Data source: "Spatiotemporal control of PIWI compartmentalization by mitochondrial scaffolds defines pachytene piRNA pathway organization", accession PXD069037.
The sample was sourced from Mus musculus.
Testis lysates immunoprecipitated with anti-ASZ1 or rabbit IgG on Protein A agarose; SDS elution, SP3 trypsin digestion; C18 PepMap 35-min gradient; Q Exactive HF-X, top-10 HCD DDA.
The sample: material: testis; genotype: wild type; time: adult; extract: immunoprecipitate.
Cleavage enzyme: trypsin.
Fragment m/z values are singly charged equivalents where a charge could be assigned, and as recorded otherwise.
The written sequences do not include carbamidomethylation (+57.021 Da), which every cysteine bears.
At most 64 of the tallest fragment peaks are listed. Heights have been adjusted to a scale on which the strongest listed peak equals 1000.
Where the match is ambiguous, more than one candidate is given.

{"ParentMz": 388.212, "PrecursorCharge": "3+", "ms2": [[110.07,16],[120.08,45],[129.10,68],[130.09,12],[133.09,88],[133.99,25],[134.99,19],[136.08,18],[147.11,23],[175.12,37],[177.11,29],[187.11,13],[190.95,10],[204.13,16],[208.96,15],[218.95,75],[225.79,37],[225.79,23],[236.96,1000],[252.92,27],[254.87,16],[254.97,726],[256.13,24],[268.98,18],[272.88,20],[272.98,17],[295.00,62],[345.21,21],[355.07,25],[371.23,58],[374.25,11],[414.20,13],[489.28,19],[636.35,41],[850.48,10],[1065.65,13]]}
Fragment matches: {"175.12": "y_1+ +R", "374.25": "y_3+ +AK", "489.28": "y_4+ +D", "636.35": "y_5+ +F", "850.48": "y_7+ +TI", "414.20": "b_4+", "120.08": "Imm-F"}
Putative peptide: PTNTIFDAKR
Certainty: 0.90
Modified residues: none
Intensity explained: 7%
Bond coverage: 6 of 9
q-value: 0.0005
Neutral mass: 1161.614 Da
Termini: one end was not made by the enzyme